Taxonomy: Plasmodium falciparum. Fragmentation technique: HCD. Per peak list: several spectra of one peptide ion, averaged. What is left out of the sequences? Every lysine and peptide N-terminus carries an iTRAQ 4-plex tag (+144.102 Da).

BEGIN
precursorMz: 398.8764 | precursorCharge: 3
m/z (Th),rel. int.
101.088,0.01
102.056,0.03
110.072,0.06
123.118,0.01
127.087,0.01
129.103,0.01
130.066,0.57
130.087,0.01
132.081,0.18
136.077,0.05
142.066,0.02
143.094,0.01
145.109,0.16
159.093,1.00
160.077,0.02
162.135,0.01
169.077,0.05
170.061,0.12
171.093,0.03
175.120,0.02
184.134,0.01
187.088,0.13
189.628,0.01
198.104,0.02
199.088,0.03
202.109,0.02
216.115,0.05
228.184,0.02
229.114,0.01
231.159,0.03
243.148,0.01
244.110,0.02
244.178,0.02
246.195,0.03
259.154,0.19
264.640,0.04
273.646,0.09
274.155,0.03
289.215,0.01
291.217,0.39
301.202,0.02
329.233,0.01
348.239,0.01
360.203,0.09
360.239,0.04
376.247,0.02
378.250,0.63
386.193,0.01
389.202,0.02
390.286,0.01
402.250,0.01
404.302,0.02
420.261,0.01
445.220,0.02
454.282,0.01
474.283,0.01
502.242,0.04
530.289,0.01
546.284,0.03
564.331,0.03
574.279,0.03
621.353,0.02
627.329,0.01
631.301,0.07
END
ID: NEWGWSK - 0.99
Mods: only the fixed ones
Molecular formula: C50[13C]6H79N13[15N]2O14
Theoretical neutral mass: 1193.6073 Da
Bond coverage: 5 of 6
Species: Plasmodium falciparum
Order taken from the database: E2-W3
Labelled peaks:
- imm W, 159.093
- y2+, 378.250
- y1+, 291.217
- b1+, 259.154
- cleaved tag, 145.109
- a2+, 360.203
- b4+, 631.301
- int. WG-CO, 216.115
- y2-H2O+, 360.239
- y3-NH3++, 274.155
- a1+, 231.159
- a3+, 546.284
- y3+, 564.331
- b3+, 574.279
- imm E, 102.056
- y4+, 621.353
- int. WG, 244.110
- y2++, 189.628